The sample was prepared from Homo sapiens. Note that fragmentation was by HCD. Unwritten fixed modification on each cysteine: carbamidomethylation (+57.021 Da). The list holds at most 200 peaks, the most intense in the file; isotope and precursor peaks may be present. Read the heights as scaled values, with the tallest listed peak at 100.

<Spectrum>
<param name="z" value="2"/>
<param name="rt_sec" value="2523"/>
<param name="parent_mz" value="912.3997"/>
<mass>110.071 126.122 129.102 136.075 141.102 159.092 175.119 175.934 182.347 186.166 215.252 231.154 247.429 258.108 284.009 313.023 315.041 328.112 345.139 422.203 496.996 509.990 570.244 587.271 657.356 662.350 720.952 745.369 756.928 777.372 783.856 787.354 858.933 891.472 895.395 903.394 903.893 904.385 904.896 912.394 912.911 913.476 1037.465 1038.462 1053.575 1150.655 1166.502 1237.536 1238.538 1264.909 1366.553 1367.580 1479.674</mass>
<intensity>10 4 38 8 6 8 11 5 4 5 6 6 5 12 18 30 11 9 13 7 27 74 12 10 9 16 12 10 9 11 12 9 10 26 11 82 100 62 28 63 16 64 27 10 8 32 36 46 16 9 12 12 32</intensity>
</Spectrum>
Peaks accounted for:
m/z 175.119: y1
m/z 662.350: y5
m/z 777.372: y6
m/z 1037.465: y8
m/z 1166.502: y9
m/z 1237.536: y10
m/z 1366.553: y11
m/z 1479.674: y12
m/z 783.856: y13++
m/z 258.108: b2
m/z 345.139: b3
m/z 587.271: b5
m/z 787.354: b7
m/z 328.112: b3-NH3
m/z 570.244: b5-NH3
m/z 903.394: precursor-H2O++
m/z 903.893: precursor-NH3++
m/z 1038.462: y8 13C
m/z 1238.538: y10 13C
Call: QESLEAEEMDEETKR - 99%
PTMs: none | Calculated monoisotopic mass: 1822.7891 Da | Precursor error: -2.3 ppm | Share of listed intensity explained: 42% | Protein match: Zinc finger FYVE domain-containing protein 1 (ZFYVE1, Q9HBF4) | Organism: Homo sapiens